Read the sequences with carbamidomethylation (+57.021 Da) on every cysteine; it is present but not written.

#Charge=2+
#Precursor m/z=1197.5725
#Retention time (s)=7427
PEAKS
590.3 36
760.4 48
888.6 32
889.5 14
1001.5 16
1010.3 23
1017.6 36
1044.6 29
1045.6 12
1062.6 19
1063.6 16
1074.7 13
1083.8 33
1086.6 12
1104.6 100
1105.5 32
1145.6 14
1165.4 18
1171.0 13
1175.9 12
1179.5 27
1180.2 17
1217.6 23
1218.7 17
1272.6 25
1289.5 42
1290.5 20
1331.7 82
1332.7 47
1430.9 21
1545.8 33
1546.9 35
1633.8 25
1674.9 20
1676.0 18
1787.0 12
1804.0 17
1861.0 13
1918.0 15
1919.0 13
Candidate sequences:
#1 NLFTGWEDVNLSEQGINEATR via the M+1 peak, 0.90
Theoretical neutral mass: 2392.1295 Da; Precursor neutral mass: 2393.130 Da (M+1 peak); Residues whose order the peaks leave open: N1-L2, T4-G5, G15-I16, N17-R21
Interpreted peaks:
y5 590.3
y7 760.4
y8 888.6
y8 13C 889.5
y18++ 1010.3
y9 1017.6
b9-H2O 1044.6
b9-H2O 13C 1045.6
b9 1062.6
b9 13C 1063.6
y19-H2O++ 1074.7
y19++ 1083.8
y10-H2O 1086.6
y10 1104.6
y10 13C 1105.5
y11 1217.6
y11 13C 1218.7
b11-NH3 1272.6
b11 1289.5
b11 13C 1290.5
y12 1331.7
y12 13C 1332.7
y13 1430.9
y14 1545.8
y14 13C 1546.9
b14 1633.8
y15 1674.9
y15 13C 1676.0
b16-NH3 1787.0
b16 1804.0
y16 1861.0
y17 or b17 1918.0

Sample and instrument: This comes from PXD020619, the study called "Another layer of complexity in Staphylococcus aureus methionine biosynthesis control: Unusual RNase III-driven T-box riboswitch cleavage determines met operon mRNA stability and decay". The specimen is from Staphylococcus aureus subsp. aureus str. Newman. Recorded for this sample: strain: Newman; material: cells; medium: chemically defined medium without methionine; treatment: methionine addition after methionine deprivation; dose: 10 mM methionine; time: 240 min after methionine addition; method: Orbitrap Elite, label-free. The enzyme used for digestion was trypsin. MS2 fragmentation method: CID. Low-resolution MS/MS; allow 0.5 m/z on fragment masses.